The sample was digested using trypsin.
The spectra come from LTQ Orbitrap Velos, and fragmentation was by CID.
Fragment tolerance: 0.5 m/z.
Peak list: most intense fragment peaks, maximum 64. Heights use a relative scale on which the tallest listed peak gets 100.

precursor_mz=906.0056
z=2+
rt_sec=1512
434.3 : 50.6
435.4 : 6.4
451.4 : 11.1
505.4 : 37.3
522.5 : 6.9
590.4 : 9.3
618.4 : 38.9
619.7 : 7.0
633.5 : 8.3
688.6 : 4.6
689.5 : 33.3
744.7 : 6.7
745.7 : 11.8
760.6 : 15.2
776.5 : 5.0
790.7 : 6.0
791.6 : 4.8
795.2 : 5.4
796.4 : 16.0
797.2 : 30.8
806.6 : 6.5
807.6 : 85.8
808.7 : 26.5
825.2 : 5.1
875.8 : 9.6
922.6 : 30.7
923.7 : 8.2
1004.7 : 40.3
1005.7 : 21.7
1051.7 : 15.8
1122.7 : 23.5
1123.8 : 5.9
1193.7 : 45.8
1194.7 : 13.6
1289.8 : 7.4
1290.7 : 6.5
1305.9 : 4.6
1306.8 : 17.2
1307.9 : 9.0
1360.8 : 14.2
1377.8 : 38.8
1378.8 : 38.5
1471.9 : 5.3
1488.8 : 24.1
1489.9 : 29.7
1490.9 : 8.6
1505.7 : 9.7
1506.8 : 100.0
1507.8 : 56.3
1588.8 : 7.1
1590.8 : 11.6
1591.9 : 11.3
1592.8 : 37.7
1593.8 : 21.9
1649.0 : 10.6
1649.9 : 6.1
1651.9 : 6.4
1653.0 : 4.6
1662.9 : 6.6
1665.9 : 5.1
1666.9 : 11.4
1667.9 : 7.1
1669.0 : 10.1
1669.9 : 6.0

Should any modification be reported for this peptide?
Yes. On the peptide: an iTRAQ 8-plex tag on the N-terminus and an iTRAQ 8-plex tag on K11.

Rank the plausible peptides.
(itraq8)-EALAAEDREAK(itraq8) - 99%

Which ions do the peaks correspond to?
b_1: 434.3
b_1 isotope: 435.4
y_1: 451.4
b_2: 505.4
y_2: 522.5
a_3: 590.4
b_3: 618.4
y_3-H2O: 633.5
b_4: 689.5
b_5: 760.6
y_4-NH3: 790.7
y_4: 807.6
y_4 isotope: 808.7
y_5: 922.6
y_5 isotope: 923.7
b_7: 1004.7
b_7 isotope: 1005.7
y_6: 1051.7
y_7: 1122.7
y_7 isotope: 1123.8
y_8: 1193.7
y_8 isotope: 1194.7
y_9: 1306.8
y_9 isotope: 1307.9
b_10: 1360.8
y_10: 1377.8
y_10 isotope: 1378.8